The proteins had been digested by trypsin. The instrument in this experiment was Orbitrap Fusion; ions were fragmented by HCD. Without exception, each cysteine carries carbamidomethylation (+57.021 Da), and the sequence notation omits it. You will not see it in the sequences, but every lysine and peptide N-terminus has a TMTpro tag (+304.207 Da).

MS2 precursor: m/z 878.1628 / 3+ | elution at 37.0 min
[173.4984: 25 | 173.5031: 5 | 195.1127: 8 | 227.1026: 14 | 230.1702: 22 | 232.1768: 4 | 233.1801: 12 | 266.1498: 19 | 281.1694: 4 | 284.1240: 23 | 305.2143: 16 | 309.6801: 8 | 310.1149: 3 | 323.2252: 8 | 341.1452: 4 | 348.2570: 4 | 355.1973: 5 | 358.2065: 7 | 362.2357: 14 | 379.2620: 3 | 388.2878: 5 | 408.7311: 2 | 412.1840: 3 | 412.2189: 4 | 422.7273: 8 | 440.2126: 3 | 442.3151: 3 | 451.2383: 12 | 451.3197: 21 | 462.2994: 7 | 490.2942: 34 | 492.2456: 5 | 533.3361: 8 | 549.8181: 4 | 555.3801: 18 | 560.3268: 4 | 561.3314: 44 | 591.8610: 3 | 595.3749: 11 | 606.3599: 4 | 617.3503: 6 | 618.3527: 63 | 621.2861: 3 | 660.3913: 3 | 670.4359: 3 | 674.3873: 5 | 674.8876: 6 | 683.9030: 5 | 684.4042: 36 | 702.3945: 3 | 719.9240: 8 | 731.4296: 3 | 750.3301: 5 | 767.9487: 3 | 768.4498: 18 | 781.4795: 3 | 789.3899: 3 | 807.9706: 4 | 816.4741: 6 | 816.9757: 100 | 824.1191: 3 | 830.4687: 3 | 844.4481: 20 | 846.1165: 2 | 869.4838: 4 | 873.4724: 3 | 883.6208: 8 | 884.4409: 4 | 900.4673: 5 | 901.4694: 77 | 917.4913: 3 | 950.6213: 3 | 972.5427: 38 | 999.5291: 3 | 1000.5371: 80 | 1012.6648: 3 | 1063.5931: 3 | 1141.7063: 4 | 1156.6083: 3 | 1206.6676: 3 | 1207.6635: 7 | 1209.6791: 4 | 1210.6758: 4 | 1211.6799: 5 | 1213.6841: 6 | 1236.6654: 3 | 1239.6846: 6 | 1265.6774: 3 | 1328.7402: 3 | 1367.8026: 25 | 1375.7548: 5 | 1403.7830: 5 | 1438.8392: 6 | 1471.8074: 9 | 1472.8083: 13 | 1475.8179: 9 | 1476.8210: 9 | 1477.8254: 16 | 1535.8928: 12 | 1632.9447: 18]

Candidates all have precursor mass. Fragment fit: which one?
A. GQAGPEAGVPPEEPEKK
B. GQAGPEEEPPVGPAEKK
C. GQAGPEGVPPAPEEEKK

Candidate C. Matched ions (b and y): 12 for A, 9 for B and 21 for C.

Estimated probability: 0.99
Ion assignments: internal PP at 195.1127, internal PE at 227.1026, internal PPA at 266.1498, internal GPE at 284.1240, tag ion at 305.2143, internal GPEG at 341.1452, b1 at 362.2357, y2^2 at 442.3151, y1 at 451.3197, a2 at 462.2994, b2 at 490.2942, internal PPAPE at 492.2456, a3 at 533.3361, b3 at 561.3314, b4 at 618.3527, internal PPAPEE at 621.2861, y6^2 at 684.4042, y7^2 at 719.9240, y8^2 at 768.4498, y9-H2O^2 at 807.9706, y9^2 at 816.9757, b6 at 844.4481, a7 at 873.4724, y2 at 883.6208, b7-NH3 at 884.4409, b7 at 901.4694, internal PEEEK at 917.4913, a8 at 972.5427, b8 at 1000.5371, y3 at 1012.6648, y15-NH3^2 at 1063.5931, y4 at 1141.7063, b11 at 1265.6774, y6 at 1367.8026, y7 at 1438.8392, y8 at 1535.8928, y9 at 1632.9447